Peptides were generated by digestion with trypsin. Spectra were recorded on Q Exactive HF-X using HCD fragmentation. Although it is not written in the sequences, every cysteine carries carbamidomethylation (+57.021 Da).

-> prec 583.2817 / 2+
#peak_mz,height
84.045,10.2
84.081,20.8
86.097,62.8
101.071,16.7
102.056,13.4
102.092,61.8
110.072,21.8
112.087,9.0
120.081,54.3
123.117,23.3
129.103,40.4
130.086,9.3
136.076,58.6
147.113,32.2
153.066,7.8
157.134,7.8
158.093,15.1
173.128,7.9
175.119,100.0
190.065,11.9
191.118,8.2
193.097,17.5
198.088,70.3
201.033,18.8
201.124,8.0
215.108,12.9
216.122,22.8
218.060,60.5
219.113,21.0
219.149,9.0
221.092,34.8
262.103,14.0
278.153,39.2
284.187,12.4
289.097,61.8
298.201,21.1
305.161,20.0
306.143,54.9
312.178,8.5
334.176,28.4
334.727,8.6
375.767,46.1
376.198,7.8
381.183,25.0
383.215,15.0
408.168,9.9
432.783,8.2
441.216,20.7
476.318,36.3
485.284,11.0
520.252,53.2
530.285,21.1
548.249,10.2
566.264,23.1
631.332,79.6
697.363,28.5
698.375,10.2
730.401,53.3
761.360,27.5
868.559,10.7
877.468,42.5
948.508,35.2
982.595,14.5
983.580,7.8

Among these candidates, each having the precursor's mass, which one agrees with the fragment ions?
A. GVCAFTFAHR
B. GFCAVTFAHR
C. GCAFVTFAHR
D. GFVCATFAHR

(C)
b and y ions matched: 5 for A, 6 for B, 10 for C and 5 for D.

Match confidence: firm, 99%
Labelled peaks: immonium H = 110.07; immonium R-NH3 = 112.09; immonium F = 120.08; y1-NH3 = 158.09; y1 = 175.12; a2 = 190.07; b2 = 218.06; b3 = 289.10; y2 = 312.18; y3 = 383.22; y4 = 530.29; y5 = 631.33; y6 = 730.40; y7 = 877.47; y8 = 948.51